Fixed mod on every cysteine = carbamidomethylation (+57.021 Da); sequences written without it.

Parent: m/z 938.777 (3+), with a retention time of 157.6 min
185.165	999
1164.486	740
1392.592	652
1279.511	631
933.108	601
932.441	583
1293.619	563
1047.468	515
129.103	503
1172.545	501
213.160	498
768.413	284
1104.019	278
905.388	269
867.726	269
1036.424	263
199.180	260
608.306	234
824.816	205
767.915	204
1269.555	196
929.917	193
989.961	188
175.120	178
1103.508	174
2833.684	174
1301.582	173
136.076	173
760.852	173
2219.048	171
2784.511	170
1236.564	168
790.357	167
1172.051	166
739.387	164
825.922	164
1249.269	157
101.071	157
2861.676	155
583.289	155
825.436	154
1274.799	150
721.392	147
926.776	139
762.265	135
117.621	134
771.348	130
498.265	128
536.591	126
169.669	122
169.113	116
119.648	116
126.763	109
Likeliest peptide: LVEEHLDSEIQ[+0.9840]KLDQMDEDELER
Estimated confidence: 50%
Runners-up: LVEEHLDSEIQKLDQMDEDELER at M+1, 40%
A deamidated peptide is hard to tell from a heavier isotope of the unmodified one.
From protein: Thioredoxin domain-containing protein 9 (TXNDC9, O14530)
Protein positions: 24-46
Protein's organism: Homo sapiens
Observed mass: 2813.309 Da
Annotated peaks for the first candidate: 101.071 imm. Q; 175.120 y1; 185.165 a2; 213.160 b2; 583.289 b10++; 608.306 b5; 721.392 b6; 760.852 y12++; 768.413 b13++; 790.357 y6; 825.922 b14++; 905.388 y7; 933.108 prec-NH3+++; 989.961 y16++; 1036.424 y8; 1047.468 y17++; 1104.019 y18++; 1164.486 y9; 1172.545 y19++; 1279.511 y10; 1301.582 y21++; 1392.592 y11

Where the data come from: Sample from Homo sapiens. Conditions of this sample: material: cells; strain: 143B.TK- and its rho0 derivative (mixed); method: SILAC labelling, Q Exactive; silac mix: rho0 cells versus parental 143B.TK- cells. Proteolysis: trypsin. Ion dissociation was performed by HCD.